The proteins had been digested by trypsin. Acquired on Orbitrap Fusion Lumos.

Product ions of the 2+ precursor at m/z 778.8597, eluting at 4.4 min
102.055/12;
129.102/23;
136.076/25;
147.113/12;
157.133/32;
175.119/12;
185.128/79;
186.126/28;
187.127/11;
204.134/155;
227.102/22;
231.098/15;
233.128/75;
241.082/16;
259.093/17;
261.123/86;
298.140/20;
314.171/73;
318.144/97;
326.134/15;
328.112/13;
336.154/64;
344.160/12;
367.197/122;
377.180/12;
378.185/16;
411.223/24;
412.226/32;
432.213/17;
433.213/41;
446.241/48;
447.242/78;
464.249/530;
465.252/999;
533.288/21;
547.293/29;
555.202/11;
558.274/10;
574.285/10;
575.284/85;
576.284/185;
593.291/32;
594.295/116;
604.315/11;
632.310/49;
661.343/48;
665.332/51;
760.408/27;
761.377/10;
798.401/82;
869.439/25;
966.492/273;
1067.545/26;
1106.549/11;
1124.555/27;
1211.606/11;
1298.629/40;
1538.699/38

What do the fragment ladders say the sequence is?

The neutral mass of the precursor (m/z 778.8597, 2+) is 1555.705 Da.

For the y series, read from the C-terminus and start from water plus a proton (19.018):
y1 175.119: +156.101 = R
y 533.288: +358.169 = unidentified residues
y 661.343: +128.055 = Q
y 798.401: +137.058 = H
y 869.439: +71.038 = A
y 966.492: +97.053 = P
y 1067.545: +101.053 = T
y 1124.555: +57.010 = G
y 1211.606: +87.051 = S
y 1298.629: +87.023 = S
How far from the last y ion to MH+? 258.08 = a gap consistent with E + E

Partial sequence: [gap 258.08]SSGTPAHQ[gap 358.169]R.

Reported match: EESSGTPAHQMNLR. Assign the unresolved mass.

258.08: EE, 258.085 by calculation
358.169: MNL, 358.167 by calculation
Calculated mass 1555.705 Da; observed 1555.705 Da.

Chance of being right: 99%
Identified fragments: y1 (175.119) | y4 (533.288) | y5 (661.343) | y6 (798.401) | y7 (869.439) | y8 (966.492) | y9 (1067.545) | y10 (1124.555) | y11 (1211.606) | y12 (1298.629) | b2 (259.093) | y10-H2O (1106.549) | b2-H2O (241.082) | b3-H2O (328.112) | a1 (102.055) | a2 (231.098)